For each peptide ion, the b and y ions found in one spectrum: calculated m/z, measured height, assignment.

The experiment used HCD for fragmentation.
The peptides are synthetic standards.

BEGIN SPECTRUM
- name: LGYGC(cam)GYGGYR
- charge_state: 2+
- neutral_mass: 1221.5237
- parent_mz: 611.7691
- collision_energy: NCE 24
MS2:
- 526.716: 999 <y9 2+>
- 889.362: 999 <y8>
- 672.310: 629 <y6>
- 832.341: 390 <y7>
- 452.225: 370 <y4>
- 1109.447: 360 <y10>
- 555.227: 300 <y10 2+>
- 1052.425: 200 <y9>
- 615.289: 170 <y5>
- 334.176: 160 <b3>
- 416.674: 140 <y7 2+>
- 171.113: 130 <b2>
- 391.198: 90 <b4>
- 551.228: 90 <b5>
- 395.204: 70 <y3>
- 445.185: 60 <y8 2+>
- 175.119: 50 <y1>
- 771.313: 50 <b7>
- 338.182: 30 <y2>
- 608.250: 30 <b6>
- 1048.419: 10 <b10>
END SPECTRUM

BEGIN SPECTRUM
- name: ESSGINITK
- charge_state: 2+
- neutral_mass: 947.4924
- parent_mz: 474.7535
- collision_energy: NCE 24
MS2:
- 475.287: 999 <y4>
- 248.160: 440 <y2>
- 366.716: 410 <y7 2+>
- 732.425: 280 <y7>
- 645.393: 270 <y6>
- 147.113: 240 <y1>
- 361.245: 160 <y3>
- 588.372: 160 <y5>
- 217.082: 110 <b2>
- 819.457: 50 <y8>
- 410.232: 40 <y8 2+>
- 294.689: 20 <y5 2+>
- 323.200: 20 <y6 2+>
END SPECTRUM

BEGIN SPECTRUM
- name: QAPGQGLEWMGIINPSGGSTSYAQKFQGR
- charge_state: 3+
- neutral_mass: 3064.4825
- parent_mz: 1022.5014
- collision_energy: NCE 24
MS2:
- 785.884: 999 <y15 2+>
- 1433.701: 927 <y27 2+>
- 984.500: 785 <y19 2+>
- 1207.582: 714 <y22 2+>
- 1143.060: 642 <y21 2+>
- 1050.021: 571 <y20 2+>
- 1292.634: 571 <y24 2+>
- 842.906: 500 <y16 2+>
- 899.448: 428 <y17 2+>
- 200.103: 285 <b2>
- 507.267: 214 <y4>
- 1570.761: 214 <y15>
- 1264.124: 143 <y23 2+>
- 1272.633: 143 <y11>
- 1385.174: 143 <y26 2+>
- 1684.804: 143 <y16>
- 175.119: 71 <y1>
- 834.458: 71 <y7>
- 967.463: 71 <b9>
- 1084.553: 71 <y9>
- 1155.525: 71 <b11>
- 1185.601: 71 <y10>
- 1268.609: 71 <b12>
- 1386.676: 71 <y13>
END SPECTRUM

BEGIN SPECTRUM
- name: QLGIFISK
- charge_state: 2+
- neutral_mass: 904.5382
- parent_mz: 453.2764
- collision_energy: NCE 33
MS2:
- 234.145: 999 <y2>
- 494.297: 739 <y4>
- 664.403: 509 <y6>
- 347.229: 320 <y3>
- 147.113: 270 <y1>
- 777.487: 60 <y7>
- 242.150: 50 <b2>
- 607.381: 50 <y5>
- 299.171: 30 <b3>
- 759.440: 20 <b7>
- 247.652: 10 <y4 2+>
END SPECTRUM

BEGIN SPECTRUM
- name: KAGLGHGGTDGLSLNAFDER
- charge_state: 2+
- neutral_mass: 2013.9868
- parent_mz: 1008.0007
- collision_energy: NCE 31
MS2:
- 304.162: 999 <y2>
- 1121.559: 571 <y10>
- 894.443: 500 <b10>
- 564.325: 428 <b6>
- 943.953: 428 <y19 2+>
- 1451.676: 428 <y14>
- 908.435: 357 <y18 2+>
- 175.119: 214 <y1>
- 794.871: 214 <y15 2+>
- 951.453: 214 <y8>
- 1064.537: 143 <y9>
- 1236.585: 143 <y11>
- 1394.655: 143 <y13>
END SPECTRUM

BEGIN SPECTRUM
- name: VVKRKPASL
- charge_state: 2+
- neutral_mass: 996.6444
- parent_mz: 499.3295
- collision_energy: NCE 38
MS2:
- 799.515: 999 <y7>
- 132.102: 370 <y1>
- 449.795: 350 <y8 2+>
- 898.583: 340 <y8>
- 611.435: 270 <b5>
- 433.782: 250 <b8 2+>
- 219.134: 240 <y2>
- 390.266: 230 <b7 2+>
- 199.144: 220 <b2>
- 671.420: 170 <y6>
- 779.525: 170 <b7>
- 400.261: 150 <y7 2+>
- 515.319: 140 <y5>
END SPECTRUM

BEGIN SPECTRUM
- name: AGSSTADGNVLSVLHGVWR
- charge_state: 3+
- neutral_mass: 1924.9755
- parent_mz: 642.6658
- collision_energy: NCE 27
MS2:
- 761.910: 999 <y14 2+>
- 812.434: 789 <y15 2+>
- 726.391: 729 <y13 2+>
- 668.878: 370 <y12 2+>
- 855.950: 310 <y16 2+>
- 654.347: 260 <y5>
- 953.532: 230 <y8>
- 517.288: 200 <y4>
- 216.098: 190 <b3>
- 767.431: 180 <y6>
- 1066.616: 170 <y9>
- 129.066: 150 <b2>
- 899.466: 130 <y17 2+>
- 175.119: 110 <y1>
- 477.269: 80 <y8 2+>
- 583.346: 80 <y10 2+>
- 927.977: 80 <y18 2+>
- 533.811: 70 <y9 2+>
- 705.355: 70 <b15 2+>
- 361.198: 60 <y2>
- 384.219: 60 <y6 2+>
- 404.178: 50 <b5>
- 475.215: 50 <b6>
- 866.500: 50 <y7>
END SPECTRUM